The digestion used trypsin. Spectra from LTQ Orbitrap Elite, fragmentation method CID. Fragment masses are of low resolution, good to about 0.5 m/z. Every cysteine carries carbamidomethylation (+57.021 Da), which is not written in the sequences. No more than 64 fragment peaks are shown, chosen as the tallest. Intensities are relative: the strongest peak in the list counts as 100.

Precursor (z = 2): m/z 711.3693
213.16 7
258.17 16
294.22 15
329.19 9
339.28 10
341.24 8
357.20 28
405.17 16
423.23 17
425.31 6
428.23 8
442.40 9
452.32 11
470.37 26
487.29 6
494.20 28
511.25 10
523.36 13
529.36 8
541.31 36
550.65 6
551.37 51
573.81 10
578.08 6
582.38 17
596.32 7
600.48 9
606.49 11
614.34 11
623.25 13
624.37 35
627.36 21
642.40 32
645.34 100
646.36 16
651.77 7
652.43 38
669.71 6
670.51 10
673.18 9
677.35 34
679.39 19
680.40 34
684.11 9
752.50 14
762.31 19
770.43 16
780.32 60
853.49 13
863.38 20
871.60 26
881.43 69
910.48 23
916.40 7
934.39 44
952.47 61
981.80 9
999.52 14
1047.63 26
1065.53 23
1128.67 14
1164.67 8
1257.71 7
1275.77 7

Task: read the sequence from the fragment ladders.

Precursor (2+) at m/z 711.3693: neutral mass 1420.724 Da.

y series, C-terminal end first, starting from the mass of water plus a proton (19.018):
y2 294.22: +275.20 = a gap (could be C(+57.02) + D, or F + K/Q, or K/Q + M(+15.99), in either order)
y3 423.23: +129.01 = E
y4 494.20: +70.97 = A
y5 551.37: +57.17 = G
y6 652.43: +101.06 = T
y ion 780.32: +127.89 = a gap (could be K/Q, or A + G, in either order)
y ion 881.43: +101.11 = T
y ion 952.47: +71.04 = A
y ion 1065.53: +113.06 = L/I
y ion 1164.67: +99.14 = V
Difference between MH+ and the last y ion: 257.06 = a gap (could be A + W, or C(+57.02) + P, or E + K/Q, or R + T, in either order)

b series, reading in from the N-terminus, initial value a proton (1.007):
b ion 258.17: +257.16 = a gap (could be A + W, or C(+57.02) + P, or E + K/Q, or R + T, in either order)
b ion 357.20: +99.03 = V
b ion 470.37: +113.17 = L/I
b ion 541.31: +70.94 = A
b ion 642.40: +101.09 = T
b ion 770.43: +128.03 = a gap (could be K/Q, or A + G, in either order)
b ion 871.60: +101.17 = T
b ion 999.52: +127.92 = a gap (could be K/Q, or A + G, in either order)
b ion 1128.67: +129.15 = E
b ion 1275.77: +147.10 = maybe F, or M(+15.99)
Subtract the last b ion from the whole peptide (MH+, less water): 127.95 = K/Q

These steps get as far as <257.16>VLAT<128.03>TGAE<147.10>(K/Q), leaving the gaps open. Mass does not tell L from I, so L stands for either.

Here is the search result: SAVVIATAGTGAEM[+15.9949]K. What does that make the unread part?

257.16 Da is SAV, whose residues add up to 257.138.
128.03 Da is AG, whose residues add up to 128.059.
147.10 Da is M[+15.9949], whose residues add up to 147.035.
The whole peptide comes to 1420.723 Da, against 1420.724 measured.

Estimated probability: 0.98
Peak assignments: b3 at 258.17; y2 at 294.22; a4 at 329.19; b4-H2O at 339.28; b4 at 357.20; y3-H2O at 405.17; y3 at 423.23; a5 at 442.40; b5-H2O at 452.32; b5 at 470.37; y4 at 494.20; b6-H2O at 523.36; b6 at 541.31; y5 at 551.37; b7-H2O at 624.37; b7 at 642.40; y6 at 652.43; b9-H2O at 752.50; b9 at 770.43; y8 at 780.32; b10-H2O at 853.49; y9-H2O at 863.38; b10 at 871.60; y9 at 881.43; b11-H2O at 910.48; y10 at 952.47; b12 at 999.52; y11 at 1065.53; b13 at 1128.67; y12 at 1164.67; b14-H2O at 1257.71; b14 at 1275.77